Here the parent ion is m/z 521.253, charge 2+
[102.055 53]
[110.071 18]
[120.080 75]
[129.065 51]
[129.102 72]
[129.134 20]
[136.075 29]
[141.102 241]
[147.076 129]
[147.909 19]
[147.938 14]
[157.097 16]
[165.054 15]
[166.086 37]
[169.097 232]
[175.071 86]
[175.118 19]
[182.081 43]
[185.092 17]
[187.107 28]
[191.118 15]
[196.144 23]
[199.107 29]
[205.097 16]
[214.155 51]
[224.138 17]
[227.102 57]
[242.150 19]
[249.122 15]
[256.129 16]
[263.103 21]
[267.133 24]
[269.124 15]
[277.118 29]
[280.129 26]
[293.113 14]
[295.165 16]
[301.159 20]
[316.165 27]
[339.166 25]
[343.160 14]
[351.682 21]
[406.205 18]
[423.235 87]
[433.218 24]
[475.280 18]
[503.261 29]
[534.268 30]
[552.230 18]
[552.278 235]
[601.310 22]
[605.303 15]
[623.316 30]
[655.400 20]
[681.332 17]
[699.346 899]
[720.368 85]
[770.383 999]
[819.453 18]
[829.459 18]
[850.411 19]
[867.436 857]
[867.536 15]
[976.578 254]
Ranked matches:
1. SSPAFERTF (prob. 99%)
Modifications: none
Calculated monoisotopic mass: 1040.4927 Da
Explained intensity: 77%
Backbone bonds with an ion: 7 of 8
Organism: Caenorhabditis elegans
Measured neutral mass: 1040.491 Da
Peptide ends: one end was not made by the enzyme
Annotated peaks:
y6: 770.383
y5: 699.346
y7: 867.436
internal PA-CO: 141.102
y4: 552.278
internal PA: 169.097
a2: 147.076
y3: 423.235
b2: 175.071
imm. F: 120.080
imm. E: 102.055
y1: 166.086
y4-H2O: 534.268
internal FE: 277.118
internal PAF: 316.165
y2: 267.133
internal FER: 433.218
internal PAFER: 601.310
y7-NH3: 850.411
y3-NH3: 406.205
internal SP: 185.092
y5-H2O: 681.332
internal SP-CO: 157.097
internal SPA: 256.129
y2-H2O: 249.122
b4: 343.160

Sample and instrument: Species sampled: Caenorhabditis elegans. Sample conditions: strain: syp-4::ha(ie29); gfp::cosa-1(meIs8); genotype: HA-tagged SYP-4, GFP-tagged COSA-1; material: meiotic nuclei from germline; time: young adult (48 hours after L1); medium: peptone-enriched nematode growth medium with E. coli OP50; treatment: bait: anti-HA antibody (SYP-4::HA); extract: anti-HA immunoprecipitation, in-gel digestion. Cleavage enzyme: chymotrypsin.